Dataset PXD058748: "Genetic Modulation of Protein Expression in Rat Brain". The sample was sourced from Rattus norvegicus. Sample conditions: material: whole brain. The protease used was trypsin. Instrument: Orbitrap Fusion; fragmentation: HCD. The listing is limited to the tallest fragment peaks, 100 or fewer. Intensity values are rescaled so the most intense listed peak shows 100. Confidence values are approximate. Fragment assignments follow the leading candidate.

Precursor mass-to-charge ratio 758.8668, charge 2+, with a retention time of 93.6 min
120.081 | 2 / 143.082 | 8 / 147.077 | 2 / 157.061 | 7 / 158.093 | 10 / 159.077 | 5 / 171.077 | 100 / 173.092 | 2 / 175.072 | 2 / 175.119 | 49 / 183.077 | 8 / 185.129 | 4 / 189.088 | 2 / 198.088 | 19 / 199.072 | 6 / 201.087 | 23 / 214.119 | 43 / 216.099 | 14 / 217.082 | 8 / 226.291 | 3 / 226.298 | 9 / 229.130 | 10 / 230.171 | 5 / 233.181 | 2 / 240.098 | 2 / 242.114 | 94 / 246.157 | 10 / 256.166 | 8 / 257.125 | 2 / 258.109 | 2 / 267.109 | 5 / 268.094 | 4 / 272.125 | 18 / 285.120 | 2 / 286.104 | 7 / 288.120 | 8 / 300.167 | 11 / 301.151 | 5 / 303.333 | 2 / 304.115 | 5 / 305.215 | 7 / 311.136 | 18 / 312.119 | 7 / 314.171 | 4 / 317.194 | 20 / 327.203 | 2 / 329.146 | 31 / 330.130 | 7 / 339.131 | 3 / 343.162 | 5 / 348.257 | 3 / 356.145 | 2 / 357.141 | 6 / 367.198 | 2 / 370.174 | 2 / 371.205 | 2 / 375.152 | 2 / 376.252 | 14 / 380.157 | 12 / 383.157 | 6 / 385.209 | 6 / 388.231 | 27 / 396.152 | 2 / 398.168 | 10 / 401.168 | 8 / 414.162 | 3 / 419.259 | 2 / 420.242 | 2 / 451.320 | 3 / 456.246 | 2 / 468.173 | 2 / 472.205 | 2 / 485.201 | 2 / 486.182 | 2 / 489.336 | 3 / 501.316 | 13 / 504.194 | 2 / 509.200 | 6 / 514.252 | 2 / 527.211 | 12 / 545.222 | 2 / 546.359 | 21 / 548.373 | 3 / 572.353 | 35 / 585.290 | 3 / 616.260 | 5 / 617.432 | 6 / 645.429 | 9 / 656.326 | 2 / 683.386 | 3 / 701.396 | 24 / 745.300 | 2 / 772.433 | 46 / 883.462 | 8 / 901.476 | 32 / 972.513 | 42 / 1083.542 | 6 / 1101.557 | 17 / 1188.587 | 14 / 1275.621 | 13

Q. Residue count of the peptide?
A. It contains 16 residues.

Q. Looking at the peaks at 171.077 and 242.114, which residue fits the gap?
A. The peaks are 71.037 apart, matching alanine (A) with residue mass 71.037.

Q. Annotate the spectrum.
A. a2 at 143.082; int. SS-CO at 147.077; int. SS-H2O at 157.061; y1-NH3 at 158.093; int. AS at 159.077; b2 at 171.077; int. EA-CO at 173.092; int. SS at 175.072; y1 at 175.119; int. EA-H2O at 183.077; int. AL at 185.129; int. SE-CO at 189.088; int. GAS-H2O at 198.088; int. SE-H2O at 199.072; int. EA at 201.087; a3 at 214.119; int. GAS at 216.099; int. SE at 217.082; y2-NH3 at 229.130; b3 at 242.114; y2 at 246.157; int. ALA at 256.166; int. AEA at 272.125; int. SSE-H2O at 286.104; int. SEA at 288.120; y3-NH3 at 300.167; a4 at 301.151; int. SSE at 304.115; b4-H2O at 311.136; int. EAE-H2O at 312.119; int. EAL at 314.171; y3 at 317.194; int. ALAA at 327.203; b4 at 329.146; int. EAE at 330.130; y4-NH3 at 371.205; int. ASSE at 375.152; int. AEAL at 385.209; y4 at 388.231; b5-H2O at 398.168; int. EAEA at 401.168; y5 at 501.316; b6-H2O at 527.211; b6 at 545.222; y6 at 572.353; b7 at 616.260; y7-H2O at 683.386; y7 at 701.396; b8 at 745.300; y8 at 772.433; y9-H2O at 883.462; y9 at 901.476; y10 at 972.513; y11-H2O at 1083.542; y11 at 1101.557; y12 at 1188.587; y13 at 1275.621

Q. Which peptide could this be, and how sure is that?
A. (ac)-AGASSEAEAEALAAAR
Confidence in the match: high
Other candidates: n/a